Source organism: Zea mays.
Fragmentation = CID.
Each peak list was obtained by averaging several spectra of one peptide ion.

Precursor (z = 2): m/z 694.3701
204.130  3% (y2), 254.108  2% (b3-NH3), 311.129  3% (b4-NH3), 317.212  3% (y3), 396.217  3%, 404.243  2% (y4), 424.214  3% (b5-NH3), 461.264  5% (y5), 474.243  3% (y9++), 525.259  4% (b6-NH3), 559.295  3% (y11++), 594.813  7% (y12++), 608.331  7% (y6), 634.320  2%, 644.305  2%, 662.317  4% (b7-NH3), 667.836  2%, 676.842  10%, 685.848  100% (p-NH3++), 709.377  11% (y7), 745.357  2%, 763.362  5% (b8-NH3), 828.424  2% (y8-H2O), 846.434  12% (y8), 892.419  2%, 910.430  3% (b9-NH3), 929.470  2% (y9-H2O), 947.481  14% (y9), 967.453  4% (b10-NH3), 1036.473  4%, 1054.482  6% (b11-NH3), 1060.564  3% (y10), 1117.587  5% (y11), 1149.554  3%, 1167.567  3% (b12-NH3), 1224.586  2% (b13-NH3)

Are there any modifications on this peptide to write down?
No modification to report.

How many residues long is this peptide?
Its length is 14 residues.

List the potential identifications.
QAAGLTHTFGSIGK
Confidence: very strong, 99%

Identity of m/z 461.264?
m/z 461.264 is y5: the last 5 residues (GSIGK), charge 1+.

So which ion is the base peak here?
The peak at m/z 685.848 is the ion p-NH3++, which here means the whole peptide after loss of ammonia.

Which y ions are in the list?
y2, y3, y4, y5, y6, y7, y8, y9, y10, y11 and y12.